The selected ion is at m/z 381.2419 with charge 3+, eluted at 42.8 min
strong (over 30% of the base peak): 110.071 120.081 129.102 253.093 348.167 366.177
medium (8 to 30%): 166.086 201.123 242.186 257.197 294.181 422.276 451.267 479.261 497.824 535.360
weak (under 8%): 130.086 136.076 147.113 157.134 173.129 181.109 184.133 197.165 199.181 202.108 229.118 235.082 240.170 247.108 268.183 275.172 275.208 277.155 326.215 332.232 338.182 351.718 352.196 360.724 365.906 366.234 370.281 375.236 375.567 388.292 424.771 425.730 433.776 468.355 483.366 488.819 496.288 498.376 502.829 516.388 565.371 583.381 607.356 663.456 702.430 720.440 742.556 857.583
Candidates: {"HDLLKLKKF": 0.99}
Mods: none; Elemental formula: C55H92N14O12; Calculated monoisotopic mass: 1140.7019 Da; Mass error: +1.7 ppm; Source protein: Vacuolar protein sorting-associated protein 4B (VPS4B, O75351); Location: 428-436; Measured neutral mass: 1140.704 Da; Order taken from the database: none
Labelled peaks: {"H immonium": 110.071, "F immonium": 120.081, "y(1)": 166.086, "DL-28 internal": 201.123, "DL internal": 229.118, "b(2)-18": 235.082, "LK internal": 242.186, "b(2)": 253.093, "KK internal": 257.197, "y(4)^2": 268.183, "y(2)-17": 277.155, "y(2)": 294.181, "y(5)^2": 332.232, "a(3)": 338.182, "b(3)-18": 348.167, "b(6)-18^2": 351.718, "b(6)^2": 360.724, "b(3)": 366.177, "KLK internal": 370.281, "precursor-18^3": 375.236, "precursor-17^3": 375.567, "y(3)": 422.276, "b(7)^2": 424.771, "a(4)": 451.267, "LLKL internal": 468.355, "b(4)": 479.261, "LKLK internal": 483.366, "b(8)^2": 488.819, "KLKK internal": 498.376, "y(8)^2": 502.829, "y(4)": 535.360, "b(5)": 607.356, "y(5)": 663.456, "b(6)-18": 702.430, "b(6)": 720.440}

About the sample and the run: Sample source (organism): Homo sapiens. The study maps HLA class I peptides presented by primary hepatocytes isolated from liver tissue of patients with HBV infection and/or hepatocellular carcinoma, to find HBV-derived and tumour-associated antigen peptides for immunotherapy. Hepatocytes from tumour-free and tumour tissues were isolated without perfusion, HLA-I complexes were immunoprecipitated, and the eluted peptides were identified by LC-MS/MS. Sample details: extract: HLA-I bound peptides (immunoprecipitation). The experiment did not involve protease digestion of the sample. These are HCD spectra acquired on Orbitrap Fusion Lumos.